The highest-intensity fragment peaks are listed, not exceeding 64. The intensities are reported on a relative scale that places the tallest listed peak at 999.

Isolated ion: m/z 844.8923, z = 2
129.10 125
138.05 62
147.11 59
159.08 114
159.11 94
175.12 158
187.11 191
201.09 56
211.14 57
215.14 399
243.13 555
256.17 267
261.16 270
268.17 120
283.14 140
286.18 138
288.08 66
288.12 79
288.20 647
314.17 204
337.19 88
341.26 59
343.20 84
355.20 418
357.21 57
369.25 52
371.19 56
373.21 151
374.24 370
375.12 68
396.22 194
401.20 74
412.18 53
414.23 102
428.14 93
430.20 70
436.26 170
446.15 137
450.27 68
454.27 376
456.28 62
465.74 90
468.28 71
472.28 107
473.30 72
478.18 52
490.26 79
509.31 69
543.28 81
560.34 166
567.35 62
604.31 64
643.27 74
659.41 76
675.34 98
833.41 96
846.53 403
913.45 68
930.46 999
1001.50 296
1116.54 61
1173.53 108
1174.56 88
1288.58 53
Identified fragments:
159.08: AS internal
175.12: y1+
201.09: EA internal
215.14: a2+
243.13: b2+
286.18: a3+
288.08: DGD internal
288.12: EAS internal
288.20: y2+
314.17: b3+
373.21: a4+
375.12: SDGD internal
401.20: b4+
430.20: NSDL internal
465.74: y9++
490.26: y4+
604.31: y5+
675.34: y6+
833.41: y8+
930.46: y9+
1001.50: y10+
1288.58: y13+
Plausible peptides:
1. LEASDGDAPGTANSDLR, probability 0.99
Modified residues: none | Error: +3.0 ppm | Explained intensity: 46% | Bonds covered: 11 of 16 | Specificity: one end was not made by the enzyme

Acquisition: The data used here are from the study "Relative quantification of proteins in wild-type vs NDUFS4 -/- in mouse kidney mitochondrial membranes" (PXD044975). The sample comes from Mus musculus. Recorded for this sample: material: kidney mitochondrial membranes; genotype: Ndufs4 knockout (-/-); health: Leigh syndrome model; time: age 4-5 weeks. Digestion enzyme: trypsin. Mass spectrometer: Q Exactive HF. Fragmentation method: HCD.